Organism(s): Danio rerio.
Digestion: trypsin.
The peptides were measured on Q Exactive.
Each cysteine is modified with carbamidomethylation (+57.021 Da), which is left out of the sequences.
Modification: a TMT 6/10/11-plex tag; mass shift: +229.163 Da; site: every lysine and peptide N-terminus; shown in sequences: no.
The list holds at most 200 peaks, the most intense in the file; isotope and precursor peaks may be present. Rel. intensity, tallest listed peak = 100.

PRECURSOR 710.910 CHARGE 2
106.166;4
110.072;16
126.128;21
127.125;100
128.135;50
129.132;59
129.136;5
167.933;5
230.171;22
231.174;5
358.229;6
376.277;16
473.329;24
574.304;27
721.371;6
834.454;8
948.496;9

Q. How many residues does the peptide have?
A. Number of residues: 9.

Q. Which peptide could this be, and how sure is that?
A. GATDFLNPK, 99%

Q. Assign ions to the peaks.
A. 126.128 is reporter; 127.125 is reporter; 128.135 is reporter; 129.132 is reporter; 129.136 is reporter; 230.171 is tag ion; 231.174 is tag ion iso1; 358.229 is b2; 376.277 is y1; 473.329 is y2; 574.304 is b4; 721.371 is b5; 834.454 is b6; 948.496 is b7

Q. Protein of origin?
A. Alcohol dehydrogenase 8a (adh8a, Q6P0S5), residues 237 to 245 (shared; other genes: 1).

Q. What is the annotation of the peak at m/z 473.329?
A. Assignment for m/z 473.329: y2, i.e. the last 2 residues (PK), charge 1+.

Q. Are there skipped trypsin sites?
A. It has none.

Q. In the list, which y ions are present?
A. y1 and y2.